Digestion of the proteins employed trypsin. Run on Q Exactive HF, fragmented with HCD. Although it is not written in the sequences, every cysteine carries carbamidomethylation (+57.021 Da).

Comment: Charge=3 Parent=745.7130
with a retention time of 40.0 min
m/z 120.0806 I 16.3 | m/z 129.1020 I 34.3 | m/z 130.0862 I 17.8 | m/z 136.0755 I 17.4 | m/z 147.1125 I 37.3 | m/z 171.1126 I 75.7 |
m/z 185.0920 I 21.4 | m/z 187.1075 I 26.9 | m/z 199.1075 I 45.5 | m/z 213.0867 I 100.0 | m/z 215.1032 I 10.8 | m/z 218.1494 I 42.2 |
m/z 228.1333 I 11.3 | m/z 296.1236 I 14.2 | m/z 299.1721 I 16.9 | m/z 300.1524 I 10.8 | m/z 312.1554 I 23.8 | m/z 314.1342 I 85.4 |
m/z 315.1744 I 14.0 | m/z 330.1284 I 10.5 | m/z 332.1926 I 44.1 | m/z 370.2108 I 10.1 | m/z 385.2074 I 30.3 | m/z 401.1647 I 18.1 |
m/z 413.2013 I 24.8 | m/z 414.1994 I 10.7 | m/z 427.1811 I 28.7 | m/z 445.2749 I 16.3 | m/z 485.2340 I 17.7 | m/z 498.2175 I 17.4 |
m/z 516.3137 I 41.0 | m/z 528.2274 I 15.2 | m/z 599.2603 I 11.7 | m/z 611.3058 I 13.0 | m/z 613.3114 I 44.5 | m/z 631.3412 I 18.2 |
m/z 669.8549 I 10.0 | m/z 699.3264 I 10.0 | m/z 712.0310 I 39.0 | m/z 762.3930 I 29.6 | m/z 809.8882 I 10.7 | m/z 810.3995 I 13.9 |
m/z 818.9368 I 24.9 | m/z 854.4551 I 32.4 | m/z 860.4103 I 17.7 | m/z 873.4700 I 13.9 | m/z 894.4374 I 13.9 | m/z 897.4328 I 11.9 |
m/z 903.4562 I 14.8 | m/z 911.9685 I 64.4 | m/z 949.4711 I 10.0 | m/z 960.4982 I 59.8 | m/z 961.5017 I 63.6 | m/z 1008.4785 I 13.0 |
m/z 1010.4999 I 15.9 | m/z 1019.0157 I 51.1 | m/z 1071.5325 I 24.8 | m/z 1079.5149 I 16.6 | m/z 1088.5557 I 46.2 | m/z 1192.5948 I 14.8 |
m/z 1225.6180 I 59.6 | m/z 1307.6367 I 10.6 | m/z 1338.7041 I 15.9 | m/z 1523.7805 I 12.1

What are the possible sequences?
TPDVDAINALHQSELDALNAK 0.99

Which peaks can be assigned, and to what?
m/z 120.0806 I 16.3 [none] | m/z 129.1020 I 34.3 [y1-H2O] | m/z 130.0862 I 17.8 [y1-NH3] | m/z 136.0755 I 17.4 [none] | m/z 147.1125 I 37.3 [y1] | m/z 171.1126 I 75.7 [a2] |
m/z 185.0920 I 21.4 [int PD-CO] | m/z 187.1075 I 26.9 [int DV-CO] | m/z 199.1075 I 45.5 [b2] | m/z 213.0867 I 100.0 [int PD] | m/z 215.1032 I 10.8 [int DV] | m/z 218.1494 I 42.2 [y2] |
m/z 228.1333 I 11.3 [int IN] | m/z 296.1236 I 14.2 [b3-H2O] | m/z 299.1721 I 16.9 [int AIN] | m/z 300.1524 I 10.8 [int DAI] | m/z 312.1554 I 23.8 [int PDV] | m/z 314.1342 I 85.4 [b3] |
m/z 315.1744 I 14.0 [none] | m/z 330.1284 I 10.5 [int DVD] | m/z 332.1926 I 44.1 [y3] | m/z 370.2108 I 10.1 [int AINA] | m/z 385.2074 I 30.3 [a4] | m/z 401.1647 I 18.1 [int DVDA] |
m/z 413.2013 I 24.8 [b4] | m/z 414.1994 I 10.7 [int DAIN] | m/z 427.1811 I 28.7 [int PDVD] | m/z 445.2749 I 16.3 [y4] | m/z 485.2340 I 17.7 [none] | m/z 498.2175 I 17.4 [int PDVDA] |
m/z 516.3137 I 41.0 [y5] | m/z 528.2274 I 15.2 [b5] | m/z 599.2603 I 11.7 [b6] | m/z 611.3058 I 13.0 [int PDVDAI] | m/z 613.3114 I 44.5 [y11^2] | m/z 631.3412 I 18.2 [y6] |
m/z 669.8549 I 10.0 [y12^2] | m/z 699.3264 I 10.0 [none] | m/z 712.0310 I 39.0 [y20^3] | m/z 762.3930 I 29.6 [y14^2] | m/z 809.8882 I 10.7 [none] | m/z 810.3995 I 13.9 [none] |
m/z 818.9368 I 24.9 [y15^2] | m/z 854.4551 I 32.4 [y16^2] | m/z 860.4103 I 17.7 [b16^2] | m/z 873.4700 I 13.9 [y8] | m/z 894.4374 I 13.9 [none] | m/z 897.4328 I 11.9 [b9] |
m/z 903.4562 I 14.8 [y17-NH3^2] | m/z 911.9685 I 64.4 [y17^2] | m/z 949.4711 I 10.0 [none] | m/z 960.4982 I 59.8 [y9] | m/z 961.5017 I 63.6 [y18^2] | m/z 1008.4785 I 13.0 [none] |
m/z 1010.4999 I 15.9 [none] | m/z 1019.0157 I 51.1 [y19^2] | m/z 1071.5325 I 24.8 [y10-NH3] | m/z 1079.5149 I 16.6 [none] | m/z 1088.5557 I 46.2 [y10] | m/z 1192.5948 I 14.8 [none] |
m/z 1225.6180 I 59.6 [y11] | m/z 1307.6367 I 10.6 [none] | m/z 1338.7041 I 15.9 [y12] | m/z 1523.7805 I 12.1 [y14]